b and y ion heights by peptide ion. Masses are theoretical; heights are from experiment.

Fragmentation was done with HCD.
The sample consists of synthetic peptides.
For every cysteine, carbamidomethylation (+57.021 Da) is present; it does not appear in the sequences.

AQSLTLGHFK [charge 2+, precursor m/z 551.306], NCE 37
[147.1128, 11] = y1
[200.1030, 93] = b2
[287.1350, 30] = b3
[294.1812, 40] = y2
[301.1765, 1] = y5++
[351.7003, 3] = y6++
[408.2423, 2] = y7++
[431.2401, 47] = y3
[488.2616, 68] = y4
[515.7877, 1] = y9++
[601.3456, 41] = y5
[702.3933, 72] = y6
[815.4774, 31] = y7
[902.5094, 100] = y8
[1030.5680, 1] = y9

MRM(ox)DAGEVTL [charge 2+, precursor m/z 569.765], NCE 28
[132.1019, 13] = y1
[233.1496, 81] = y2
[288.1489, 1] = b2
[311.1278, 1] = b5++
[332.2180, 4] = y3
[339.6385, 1] = b6++
[404.1598, 19] = b7++
[435.1843, 1] = b3
[453.6940, 10] = b8++
[504.2179, 38] = b9++
[550.2112, 4] = b4
[621.2484, 8] = b5
[678.2698, 8] = b6
[807.3124, 100] = b7
[906.3808, 99] = b8
[1007.4285, 16] = b9

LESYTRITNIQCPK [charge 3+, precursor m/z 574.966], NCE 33
[147.1128, 65] = y1
[243.1339, 28] = b2
[244.1656, 44] = y2
[330.1660, 7] = b3
[404.1962, 15] = y3
[615.8348, 7] = y10++
[697.3665, 22] = y11++
[740.8824, 100] = y12++
[805.4037, 52] = y13++
[964.5098, 12] = b8
[973.5135, 7] = y8

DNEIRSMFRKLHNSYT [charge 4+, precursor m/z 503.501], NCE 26
[120.0655, 56] = y1
[230.0771, 8] = b2
[283.1288, 1] = y2
[359.1198, 2] = b3
[513.9332, 4] = y12+++
[547.9474, 2] = b13+++
[551.6278, 12] = y13+++
[576.9581, 17] = b14+++
[583.3093, 3] = y9++
[594.6420, 36] = y14+++
[631.3126, 100] = b15+++
[632.6564, 10] = y15+++

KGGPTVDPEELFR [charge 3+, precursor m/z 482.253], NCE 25
[175.1190, 5] = y1
[186.1237, 1] = b2
[218.1394, 1] = y3++
[282.6606, 1] = y4++
[322.1874, 11] = y2
[328.1741, 10] = b7++
[340.1979, 1] = b4
[376.7005, 10] = b8++
[395.7083, 100] = y6++
[435.2714, 17] = y3
[441.2456, 22] = b5
[453.2218, 22] = y7++
[502.7560, 1] = y8++
[505.7431, 4] = b10++
[540.3140, 30] = b6
[562.2852, 1] = b11++
[564.3140, 36] = y4
[655.3409, 65] = b7
[693.3566, 11] = y5
[752.3937, 3] = b8
[790.4094, 34] = y6
[881.4363, 6] = b9
[905.4363, 6] = y7
[1010.4789, 2] = b10

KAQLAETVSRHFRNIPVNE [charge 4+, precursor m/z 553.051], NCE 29
[110.0708, 2] = immonium H
[148.0604, 46] = y1
[200.1394, 4] = b2
[256.6632, 2] = b5++
[262.1034, 24] = y2
[328.1979, 6] = b3
[441.2820, 11] = b4
[458.2245, 2] = y4
[512.3191, 5] = b5
[542.8091, 2] = b10++
[546.9656, 10] = b14+++
[584.6603, 78] = b15+++
[611.3386, 7] = b11++
[617.0112, 30] = b16+++
[641.3617, 19] = b6
[650.0341, 100] = b17+++
[684.8602, 3] = y11++
[685.3515, 2] = y6
[688.0483, 71] = b18+++
[694.3677, 2] = y18+++
[734.3944, 3] = y12++
[742.4094, 2] = b7
[762.9233, 2] = b13++
[784.9182, 4] = y13++
[849.4395, 2] = y14++

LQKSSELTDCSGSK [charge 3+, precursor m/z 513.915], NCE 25
[147.1128, 1] = y1
[234.1448, 1] = y2
[242.1499, 19] = b2
[269.6181, 1] = y5++
[291.1663, 5] = y3
[327.1316, 7] = y6++
[337.1794, 11] = b6++
[370.2449, 2] = b3
[377.6554, 33] = y7++
[378.1983, 8] = y4
[393.7214, 26] = b7++
[434.1975, 12] = y8++
[444.2453, 12] = b8++
[501.7588, 9] = b9++
[538.2290, 27] = y5
[649.7983, 47] = y12++
[653.2559, 75] = y6
[673.3515, 39] = b6
[713.8276, 27] = y13++
[754.3036, 100] = y7
[786.4356, 17] = b7
[867.3876, 16] = y8
[887.4833, 2] = b8
[1170.4943, 1] = y11

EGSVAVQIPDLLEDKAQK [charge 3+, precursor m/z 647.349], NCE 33
[147.1128, 5] = y1
[187.0713, 5] = b2
[274.1034, 12] = b3
[275.1714, 2] = y2
[346.2085, 6] = y3
[373.1718, 3] = b4
[444.2089, 6] = b5
[472.7742, 3] = y8++
[474.3035, 14] = y4
[530.2877, 2] = y9++
[543.2773, 3] = b6
[578.8140, 58] = y10++
[589.3304, 10] = y5
[635.3561, 16] = y11++
[671.3359, 2] = b7
[699.3854, 4] = y12++
[718.3730, 15] = y6
[748.9196, 4] = y13++
[784.4199, 6] = b8
[784.4381, 6] = y14++
[831.4570, 13] = y7
[944.5411, 11] = y8
[1059.5681, 8] = y9
[1156.6208, 100] = y10
[1269.7048, 8] = y11
[1397.7634, 2] = y12

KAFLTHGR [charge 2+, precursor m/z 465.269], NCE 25
[200.1394, 17] = b2
[232.1404, 5] = y2
[365.7034, 28] = y6++
[369.1993, 13] = y3
[401.2219, 29] = y7++
[460.2918, 8] = b4
[470.2470, 42] = y4
[583.3311, 38] = y5
[730.3995, 100] = y6
[801.4366, 98] = y7

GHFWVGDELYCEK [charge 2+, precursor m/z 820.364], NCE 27
[147.1128, 4] = y1
[195.0876, 100] = b2
[276.1554, 4] = y2
[342.1561, 83] = b3
[436.1860, 17] = y3
[528.2354, 25] = b4
[599.2494, 11] = y4
[627.3038, 28] = b5
[684.3253, 4] = b6
[712.3334, 8] = y5
[723.3239, 2] = y11++
[747.3113, 1] = b12++
[791.8534, 5] = y12++
[799.3522, 4] = b7
[841.3760, 11] = y6
[928.3948, 5] = b8
[956.4030, 8] = y7
[1013.4244, 67] = y8
[1041.4789, 6] = b9
[1112.4928, 43] = y9
[1204.5422, 6] = b10
[1298.5721, 51] = y10
[1364.5729, 2] = b11
[1445.6406, 52] = y11
[1493.6155, 2] = b12

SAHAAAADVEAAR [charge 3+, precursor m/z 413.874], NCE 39
[123.5817, 1] = y2++
[159.0764, 2] = b2
[159.1002, 3] = y3++
[175.1190, 74] = y1
[219.6084, 1] = b5++
[246.1561, 29] = y2
[255.1270, 1] = b6++
[273.1557, 1] = y5++
[290.6455, 1] = b7++
[296.1353, 80] = b3
[317.1932, 94] = y3
[348.1590, 1] = b8++
[366.1878, 1] = y7++
[367.1725, 58] = b4
[438.2096, 48] = b5
[446.2358, 100] = y4
[509.2467, 35] = b6
[545.3042, 17] = y5
[580.2838, 9] = b7
[660.3311, 7] = y6
[695.3107, 15] = b8
[731.3682, 1] = y7
[794.3792, 1] = b9

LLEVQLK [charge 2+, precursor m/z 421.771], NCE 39
[147.1128, 84] = y1
[227.1754, 42] = b2
[244.1656, 13] = y4++
[260.1969, 98] = y2
[388.2554, 52] = y3
[487.3239, 72] = y4
[616.3665, 100] = y5
[729.4505, 46] = y6

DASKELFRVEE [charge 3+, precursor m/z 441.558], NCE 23
[148.0604, 32] = y1
[187.0713, 20] = b2
[266.1241, 1] = b5++
[274.1034, 1] = b3
[277.1030, 2] = y2
[322.6661, 2] = b6++
[340.1741, 2] = y5++
[376.1714, 2] = y3
[396.2003, 1] = b7++
[396.7162, 2] = y6++
[402.1983, 2] = b4
[474.2509, 12] = b8++
[523.7851, 12] = b9++
[525.2849, 5] = y8++
[531.2409, 11] = b5
[532.2725, 16] = y4
[568.8010, 100] = y9++
[588.3064, 54] = b10++
[604.3195, 11] = y10++
[644.3250, 8] = b6
[679.3409, 20] = y5
[792.4250, 4] = y6
[921.4677, 6] = y7

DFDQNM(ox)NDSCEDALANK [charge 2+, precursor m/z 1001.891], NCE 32
[147.1128, 22] = y1
[261.1557, 65] = y2
[263.1026, 35] = b2
[332.1928, 100] = y3
[378.1296, 21] = b3
[445.2769, 43] = y4
[506.1881, 6] = b4
[516.3140, 30] = y5
[620.2311, 6] = b5
[631.3409, 20] = y6
[760.3835, 15] = y7
[767.2665, 7] = b6
[920.4142, 16] = y8
[996.3364, 3] = b8
[1007.4462, 28] = y9
[1122.4731, 18] = y10
[1236.5161, 22] = y11
[1383.5515, 8] = y12
[1497.5945, 7] = y13